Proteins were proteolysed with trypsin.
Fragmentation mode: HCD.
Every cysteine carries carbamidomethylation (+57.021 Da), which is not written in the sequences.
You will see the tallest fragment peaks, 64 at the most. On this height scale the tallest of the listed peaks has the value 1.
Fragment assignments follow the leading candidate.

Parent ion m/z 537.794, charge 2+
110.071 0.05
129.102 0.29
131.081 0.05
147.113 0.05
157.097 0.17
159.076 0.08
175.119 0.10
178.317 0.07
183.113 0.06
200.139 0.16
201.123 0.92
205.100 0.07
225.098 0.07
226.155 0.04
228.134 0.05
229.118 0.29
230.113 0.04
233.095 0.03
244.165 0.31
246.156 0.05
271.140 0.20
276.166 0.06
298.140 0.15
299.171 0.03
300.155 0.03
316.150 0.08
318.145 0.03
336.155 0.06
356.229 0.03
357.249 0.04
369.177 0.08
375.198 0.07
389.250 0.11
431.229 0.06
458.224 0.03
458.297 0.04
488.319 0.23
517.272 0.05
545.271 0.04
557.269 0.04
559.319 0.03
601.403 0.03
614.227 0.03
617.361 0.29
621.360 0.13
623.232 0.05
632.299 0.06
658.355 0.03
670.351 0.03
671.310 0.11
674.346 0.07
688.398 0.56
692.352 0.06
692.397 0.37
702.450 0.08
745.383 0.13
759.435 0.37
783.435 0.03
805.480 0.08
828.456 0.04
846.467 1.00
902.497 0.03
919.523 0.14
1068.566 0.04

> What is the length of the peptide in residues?
10 amino acid residues.

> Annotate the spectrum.
y1 175.119
y2 276.166
y3 389.250
y4 488.319
y5 617.361
y6 688.398
y7 759.435
y8 846.467
b2 229.118
b3 316.150
b5 458.224
y8-H2O 828.456
b3-H2O 298.140
b4-H2O 369.177
a2 201.123
internal SA-CO 131.081
internal SA 159.076
internal SAA 230.113
internal AEV 300.155

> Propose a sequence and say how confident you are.
DLSAAEVITR (secure, 99%)
Probable co-eluting peptide: GVNIAYTIPK (2+, m/z 538.31): y1 147.113, b2 157.097, y2 244.165, b3 271.140, y3 357.249, y4 458.297, y5 621.360, y6 692.397, y7 805.480, y8 919.523